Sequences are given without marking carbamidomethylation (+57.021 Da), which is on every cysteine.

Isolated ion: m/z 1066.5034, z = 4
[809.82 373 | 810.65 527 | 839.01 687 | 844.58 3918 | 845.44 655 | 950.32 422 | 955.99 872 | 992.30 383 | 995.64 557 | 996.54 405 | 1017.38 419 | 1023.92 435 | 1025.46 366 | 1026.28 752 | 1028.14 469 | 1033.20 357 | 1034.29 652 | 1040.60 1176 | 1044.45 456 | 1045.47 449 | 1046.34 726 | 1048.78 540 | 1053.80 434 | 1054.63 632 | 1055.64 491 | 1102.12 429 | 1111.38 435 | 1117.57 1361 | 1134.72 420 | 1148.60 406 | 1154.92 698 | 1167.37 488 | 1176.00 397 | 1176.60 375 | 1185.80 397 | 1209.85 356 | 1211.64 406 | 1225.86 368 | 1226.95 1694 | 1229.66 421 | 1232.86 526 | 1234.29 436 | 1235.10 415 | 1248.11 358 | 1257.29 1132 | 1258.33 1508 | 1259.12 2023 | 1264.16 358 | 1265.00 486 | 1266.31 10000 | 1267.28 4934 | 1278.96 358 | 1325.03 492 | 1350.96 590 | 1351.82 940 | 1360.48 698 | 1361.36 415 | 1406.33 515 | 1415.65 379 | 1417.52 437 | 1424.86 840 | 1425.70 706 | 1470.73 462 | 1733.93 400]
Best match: AITGELGCLSVSNIFGIPTVQNAFDEEGNPKNDHM(+15.99)ESGAK (good)
Chemical formula: C181H284N50O65S2
Precursor error: -1.2 ppm
Matched intensity: 39%
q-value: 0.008
Precursor neutral mass: 4261.984 Da
Residues whose order the peaks leave open: A1-L6, G7-I14, F15-I17, P18-V20, Q21-N29, P30-M35, E36-K40
Peak identities: 844.58 [y(23)+++] | 1117.57 [y(20)++] | 1211.64 [y(11)-H2O] | 1226.95 [y(34)+++] | 1229.66 [y(11)] | 1257.29 [y(23)-H2O++] | 1258.33 [b(35)+++] | 1266.31 [y(23)++] | 1424.86 [y(26)++]

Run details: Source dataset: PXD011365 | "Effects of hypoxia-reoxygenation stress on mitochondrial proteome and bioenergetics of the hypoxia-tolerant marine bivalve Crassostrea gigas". Origin (species): Magallana gigas. Conditions of this sample: material: gill mitochondria; extract: phosphoprotein-enriched mitochondrial proteins. Digestion was done with trypsin. Fragments were measured at unit resolution, so match them within 0.5 m/z.